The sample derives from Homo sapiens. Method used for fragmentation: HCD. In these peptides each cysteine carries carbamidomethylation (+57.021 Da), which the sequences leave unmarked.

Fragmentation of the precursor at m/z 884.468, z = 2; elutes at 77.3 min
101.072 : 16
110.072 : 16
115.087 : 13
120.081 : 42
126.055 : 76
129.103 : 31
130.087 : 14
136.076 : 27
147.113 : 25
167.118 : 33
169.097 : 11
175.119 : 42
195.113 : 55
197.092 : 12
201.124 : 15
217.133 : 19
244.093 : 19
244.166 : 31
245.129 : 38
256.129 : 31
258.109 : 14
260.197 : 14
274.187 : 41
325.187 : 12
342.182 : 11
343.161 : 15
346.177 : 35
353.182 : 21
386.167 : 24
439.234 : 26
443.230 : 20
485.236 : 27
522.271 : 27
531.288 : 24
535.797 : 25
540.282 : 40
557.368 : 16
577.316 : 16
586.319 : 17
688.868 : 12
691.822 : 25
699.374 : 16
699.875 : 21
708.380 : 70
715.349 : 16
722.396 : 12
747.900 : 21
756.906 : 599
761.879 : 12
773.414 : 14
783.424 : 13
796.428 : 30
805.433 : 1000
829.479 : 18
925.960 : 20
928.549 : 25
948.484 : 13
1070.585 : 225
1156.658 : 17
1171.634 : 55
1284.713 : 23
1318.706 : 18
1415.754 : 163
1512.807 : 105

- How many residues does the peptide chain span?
  Residue count: 16.

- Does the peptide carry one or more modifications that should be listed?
  None to report.

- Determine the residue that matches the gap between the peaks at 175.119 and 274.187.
  The spacing of 99.068 matches valine (V), whose residue mass is 99.068.

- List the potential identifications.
  SAPPPFTPSLLEQEVR (confident)

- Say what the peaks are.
  immonium Q = 101.072, immonium F = 120.081, internal PP-CO = 167.118, internal AP = 169.097, y1 = 175.119, internal PP = 195.113, internal SL = 201.124, internal PF-CO = 217.133, internal PF = 245.129, b3 = 256.129, internal EQ = 258.109, y2 = 274.187, a4 = 325.187, internal PPF = 342.182, internal PFT = 346.177, b4 = 353.182, internal PPPF = 439.234, internal PPFT = 443.230, y4 = 531.288, y9²⁺ = 535.797, internal PPPFT = 540.282, y10-H2O²⁺ = 577.316, y10²⁺ = 586.319, y12-H2O²⁺ = 699.374, y12-H2O²⁺ isotope = 699.875, y12²⁺ = 708.380, y13-H2O²⁺ = 747.900, y13²⁺ = 756.906, y6 = 773.414, y14-H2O²⁺ = 796.428, y14²⁺ = 805.433, y9 = 1070.585, y10 = 1171.634, y11 = 1318.706, y12 = 1415.754, y13 = 1512.807

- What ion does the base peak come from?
  For m/z 805.433, the assignment is y14²⁺: the last 14 residues (PPPFTPSLLEQEVR), charge 2+.